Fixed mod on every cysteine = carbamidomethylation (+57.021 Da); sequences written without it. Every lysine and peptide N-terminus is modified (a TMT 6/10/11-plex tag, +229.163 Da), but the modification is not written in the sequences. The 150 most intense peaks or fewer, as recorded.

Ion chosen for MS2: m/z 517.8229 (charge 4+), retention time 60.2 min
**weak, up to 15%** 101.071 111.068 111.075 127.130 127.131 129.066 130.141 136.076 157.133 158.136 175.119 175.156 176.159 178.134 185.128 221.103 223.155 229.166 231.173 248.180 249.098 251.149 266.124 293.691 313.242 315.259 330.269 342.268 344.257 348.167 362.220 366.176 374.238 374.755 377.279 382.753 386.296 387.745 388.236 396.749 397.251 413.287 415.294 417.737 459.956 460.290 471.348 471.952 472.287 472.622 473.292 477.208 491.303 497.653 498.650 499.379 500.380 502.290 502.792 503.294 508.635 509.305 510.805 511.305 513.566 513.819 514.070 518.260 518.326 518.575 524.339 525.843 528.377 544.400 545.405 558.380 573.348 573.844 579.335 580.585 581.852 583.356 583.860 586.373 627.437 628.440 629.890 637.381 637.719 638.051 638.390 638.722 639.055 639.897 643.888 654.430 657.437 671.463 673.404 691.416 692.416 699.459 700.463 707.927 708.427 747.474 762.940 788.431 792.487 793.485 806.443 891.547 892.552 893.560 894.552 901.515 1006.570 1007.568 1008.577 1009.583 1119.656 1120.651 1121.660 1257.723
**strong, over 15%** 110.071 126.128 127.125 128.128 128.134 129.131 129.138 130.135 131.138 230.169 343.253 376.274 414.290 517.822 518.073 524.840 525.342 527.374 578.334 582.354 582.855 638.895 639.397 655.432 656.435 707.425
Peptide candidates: {"IAIQHLDKISDK": "99%"}
Modified residues: only the fixed ones | Formula: C85[13C]12H165N20[15N]3O25 | Calculated mass: 2067.2661 Da | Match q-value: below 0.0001 | From protein: T-complex protein 1 subunit epsilon (Cct5, P80316) | Location: 143-154 | Measured neutral mass: 2067.262 Da | Residues the ladder does not order: none
Peaks accounted for: 101.071: Q immonium | 110.071: H immonium | 111.075: H immonium isotope | 126.128: tag reporter | 127.125: tag reporter | 127.130: tag reporter | 127.131: tag reporter | 128.128: tag reporter | 128.134: tag reporter | 129.131: tag reporter | 129.138: tag reporter | 130.135: tag reporter | 130.141: tag reporter | 131.138: tag reporter | 157.133: AI-CO internal | 185.128: AI internal | 223.155: HL-CO internal | 230.169: intact tag | 231.173: intact tag isotope | 251.149: HL internal | 266.124: QH internal | 315.259: a1 | 343.253: b1 | 344.257: b1 isotope | 366.176: HLD internal | 376.274: y1 | 377.279: y1 isotope | 386.296: a2 | 387.745: b5-H2O++ | 388.236: b5-NH3++ | 396.749: b5++ | 397.251: b5++ isotope | 414.290: b2 | 415.294: b2 isotope | 459.956: b8+++ | 460.290: b8+++ isotope | 471.348: KI internal | 471.952: y8+++ | 472.287: y8+++ isotope | 472.622: y8+++ 2nd isotope | 473.292: y2-H2O | 491.303: y2 | 497.653: b9+++ | 499.379: a3 | 500.380: a3 isotope | 502.290: b7-NH3++ | 502.792: b7-NH3++ isotope | 503.294: b7-NH3++ 2nd isotope | 510.805: b7++ | 511.305: b7++ isotope | 513.566: p-NH3++++ | 513.819: p-NH3++++ isotope | 514.070: p-NH3++++ 2nd isotope | 517.822: p++++ | 518.073: p++++ isotope | 518.326: p++++ 2nd isotope | 518.575: p++++ 3rd isotope | 524.840: y5++ | 525.342: y5++ isotope | 525.843: y5++ 2nd isotope | 527.374: b3 | 528.377: b3 isotope | 558.380: KIS internal | 573.348: y6-H2O++ | 573.844: y6-NH3++ | 578.334: y3 | 579.335: y3 isotope | 582.354: y6++ | 582.855: y6++ isotope | 583.356: y6++ 2nd isotope | 583.860: y6++ 3rd isotope | 586.373: LDK internal | 627.437: a4 | 628.440: a4 isotope | 629.890: y7-H2O++ | 638.895: y7++ | 639.397: y7++ isotope | 639.897: y7++ 2nd isotope | 655.432: b4 | 656.435: b4 isotope | 657.437: b4 2nd isotope | 673.404: y4-H2O | 691.416: y4 | 692.416: y4 isotope | 699.459: LDKI internal | 707.425: y8++ | 707.927: y8++ isotope | 708.427: y8++ 2nd isotope | 762.940: y9-NH3++ | 792.487: b5 | 793.485: b5 isotope

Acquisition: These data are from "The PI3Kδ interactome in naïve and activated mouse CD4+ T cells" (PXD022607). Species: Mus musculus. The sample: material: CD4+ T cell blasts; extract: streptavidin affinity purification; mixed: p110δ-AviTag vs control pull-down, unstimulated vs TCR-stimulated. Digestion was done with trypsin. Data were collected with HCD fragmentation on Q Exactive Plus.